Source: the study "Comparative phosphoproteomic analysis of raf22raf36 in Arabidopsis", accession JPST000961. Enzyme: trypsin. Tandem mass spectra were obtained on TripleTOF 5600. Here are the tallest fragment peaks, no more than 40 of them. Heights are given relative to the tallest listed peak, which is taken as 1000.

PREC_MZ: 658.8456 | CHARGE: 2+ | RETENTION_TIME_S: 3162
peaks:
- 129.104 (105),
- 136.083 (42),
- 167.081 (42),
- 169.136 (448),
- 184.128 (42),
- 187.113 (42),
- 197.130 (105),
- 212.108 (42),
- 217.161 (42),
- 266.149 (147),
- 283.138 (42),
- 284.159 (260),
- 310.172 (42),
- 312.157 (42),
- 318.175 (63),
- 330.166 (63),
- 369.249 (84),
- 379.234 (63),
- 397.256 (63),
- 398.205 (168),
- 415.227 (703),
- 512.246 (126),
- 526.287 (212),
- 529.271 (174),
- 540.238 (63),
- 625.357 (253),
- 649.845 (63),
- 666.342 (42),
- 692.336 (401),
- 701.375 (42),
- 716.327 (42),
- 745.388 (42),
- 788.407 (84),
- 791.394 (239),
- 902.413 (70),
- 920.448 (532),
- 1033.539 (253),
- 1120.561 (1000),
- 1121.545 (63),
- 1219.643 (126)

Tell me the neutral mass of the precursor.
By the relation M = (m/z − 1.00728) × 2, M is 1315.677 Da.

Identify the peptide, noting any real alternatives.
PVSIEVYNPNGK
P(correct): 0.99

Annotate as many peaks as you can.
a(2) 169.136
b(2) 197.130
b(3)-H2O 266.149
b(3) 284.159
internal SIE-H2O 312.157
y(3) 318.175
internal SIE 330.166
b(4)-H2O 379.234
y(4)-NH3 398.205
y(4) 415.227
y(5)-NH3 512.246
b(5) 526.287
y(5) 529.271
b(6) 625.357
p-H2O^2+ 649.845
y(6) 692.336
b(7) 788.407
y(7) 791.394
y(8) 920.448
y(9) 1033.539
y(10) 1120.561
y(11) 1219.643

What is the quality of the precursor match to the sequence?
By calculation the m/z is 658.8459, which means an error of -0.4 ppm.

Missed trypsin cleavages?
There are none.